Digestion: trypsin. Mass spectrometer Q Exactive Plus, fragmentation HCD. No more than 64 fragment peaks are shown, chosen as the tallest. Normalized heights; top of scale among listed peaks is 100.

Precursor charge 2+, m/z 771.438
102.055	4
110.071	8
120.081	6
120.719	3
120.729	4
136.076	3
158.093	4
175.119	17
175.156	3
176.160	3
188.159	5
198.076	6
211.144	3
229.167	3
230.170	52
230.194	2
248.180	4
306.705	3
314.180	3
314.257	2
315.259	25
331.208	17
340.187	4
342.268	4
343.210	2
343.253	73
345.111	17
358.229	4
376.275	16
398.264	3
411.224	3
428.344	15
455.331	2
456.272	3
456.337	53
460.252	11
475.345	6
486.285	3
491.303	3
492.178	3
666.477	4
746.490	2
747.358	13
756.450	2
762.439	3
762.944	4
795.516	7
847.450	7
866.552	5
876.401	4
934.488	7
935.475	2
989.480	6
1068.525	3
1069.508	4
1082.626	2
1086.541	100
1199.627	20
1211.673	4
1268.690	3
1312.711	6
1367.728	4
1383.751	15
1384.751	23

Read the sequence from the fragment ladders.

With m/z 771.438 and charge 2+, the precursor has a neutral mass of 1540.861 Da.

Start at 19.018 (water plus a proton) and follow the y series from the C-terminus:
y1 175.119: +156.101 = R
y(n) 331.208: +156.089 = a gap that fits R, or G + V (order open)
y(n) 460.252: +129.044 = E
y(n) 747.358: +287.106 = an unresolved gap
y(n) 876.401: +129.043 = E
y(n) 989.480: +113.079 = L/I
y(n) 1086.541: +97.061 = P
y(n) 1199.627: +113.086 = L/I
The gap from the last y ion to the whole peptide (MH+) is 342.24, which corresponds to L/I with the terminal +229.16

From a start of one proton (1.007), the b ions read from the N-terminal end:
b1 343.253: +342.246 = L/I with the terminal +229.16
b2 456.337: +113.084 = L/I
b4 666.477: +210.140 = a gap that fits L/I + P (order open)
b5 795.516: +129.039 = E
b6 866.552: +71.036 = A
b8 1082.626: +216.074 = a gap that fits D + T, or E + S (order open)
b9 1211.673: +129.047 = E
b10 1268.690: +57.017 = G
The last b ion falls 255.17 short of MH+ minus water, which corresponds to a gap that fits R + V (order open)

Given the precursor mass, the b ion at 1268.690 and the y ion at 175.119 break bonds that are 99.07 apart: V

The steps fix (+229.16)-LLPLEA{216.074}EGVR, where a mass stands for residues that they leave open. Mass does not tell L from I, so L stands for either.

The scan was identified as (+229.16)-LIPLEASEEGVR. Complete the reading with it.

SE weighs 216.075, for the gap of 216.074.
Its calculated mass is 1540.866 Da, and the precursor gives 1540.861.

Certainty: high, 99%
Assignments:
* 175.119 = y1
* 331.208 = y3
* 460.252 = y4
* 747.358 = y7
* 876.401 = y8
* 989.480 = y9
* 1086.541 = y10
* 1199.627 = y11
* 343.253 = b1
* 456.337 = b2
* 666.477 = b4
* 795.516 = b5
* 866.552 = b6
* 1082.626 = b8
* 1211.673 = b9
* 1268.690 = b10
* 158.093 = y1-NH3
* 314.180 = y3-NH3
* 1068.525 = y10-H2O
* 1069.508 = y10-NH3
* 315.259 = a1
* 428.344 = a2
* 762.439 = p-H2O++
* 211.144 = internal IP
* 340.187 = internal PLE
* 411.224 = internal PLEA
* 102.055 = imm(E)
* 230.170 = cleaved tag
* 762.944 = p-H2O++ M+1